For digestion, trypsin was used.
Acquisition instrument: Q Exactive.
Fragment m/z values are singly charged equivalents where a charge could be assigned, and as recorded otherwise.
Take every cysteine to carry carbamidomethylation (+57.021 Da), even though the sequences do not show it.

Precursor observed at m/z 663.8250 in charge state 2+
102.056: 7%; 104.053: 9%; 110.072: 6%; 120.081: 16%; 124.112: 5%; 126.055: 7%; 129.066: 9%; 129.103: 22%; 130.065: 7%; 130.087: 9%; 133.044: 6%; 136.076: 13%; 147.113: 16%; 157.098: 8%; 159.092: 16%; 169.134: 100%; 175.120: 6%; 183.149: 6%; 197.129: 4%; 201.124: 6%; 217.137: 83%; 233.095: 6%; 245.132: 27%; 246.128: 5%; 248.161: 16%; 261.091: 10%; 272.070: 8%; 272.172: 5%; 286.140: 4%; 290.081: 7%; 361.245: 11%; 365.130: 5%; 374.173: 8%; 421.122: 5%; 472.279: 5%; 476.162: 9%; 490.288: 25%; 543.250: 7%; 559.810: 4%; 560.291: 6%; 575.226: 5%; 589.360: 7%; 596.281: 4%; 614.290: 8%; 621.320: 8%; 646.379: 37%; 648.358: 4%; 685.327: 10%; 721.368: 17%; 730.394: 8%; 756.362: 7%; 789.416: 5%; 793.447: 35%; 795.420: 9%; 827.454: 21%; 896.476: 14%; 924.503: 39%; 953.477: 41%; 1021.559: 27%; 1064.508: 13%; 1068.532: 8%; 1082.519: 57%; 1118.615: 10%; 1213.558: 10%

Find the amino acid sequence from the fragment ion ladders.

Taking the precursor at m/z 663.8250 with its charge of 2+, we get a neutral mass of 1325.635 Da.

The y series is read from the C-terminus and starts from water plus a proton (19.018):
y1 147.113: +128.095 = K
y2 248.161: +101.048 = T
y3 361.245: +113.084 = L/I
y4 490.288: +129.043 = E
y5 589.360: +99.072 = V
y6 646.379: +57.019 = G
y7 793.447: +147.068 = F
y8 953.477: +160.030 = C(+57.02)
y9 1082.519: +129.042 = E
y10 1213.558: +131.039 = M
The gap from the last y ion to the whole peptide (MH+) is 113.08, which corresponds to L/I

For the b series, read from the N-terminus and start from a proton (1.007):
b2 245.132: +244.125 = perhaps F + P, or L/I + M (order unknown)
b3 374.173: +129.041 = E

Sequence matched: LMECFGVELTK (theoretical mass 1325.636 Da). The mass differences alone cannot distinguish L from I.

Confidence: very strong, 99%
Ion assignments: 102.056 Imm-E, 104.053 Imm-M, 120.081 Imm-F, 129.103 y1-H2O, 130.087 y1-NH3, 133.044 Imm-C(cam), 147.113 y1, 157.098 int(GV), 217.137 a2, 233.095 int(ME-CO), 245.132 b2, 248.161 y2, 261.091 int(ME), 272.070 int(EC-H2O), 286.140 int(GVE), 290.081 int(EC), 361.245 y3, 365.130 int(CFG), 374.173 b3, 421.122 int(MEC), 472.279 y4-H2O, 490.288 y4, 589.360 y5, 646.379 y6, 793.447 y7, 953.477 y8, 1064.508 y9-H2O, 1082.519 y9, 1213.558 y10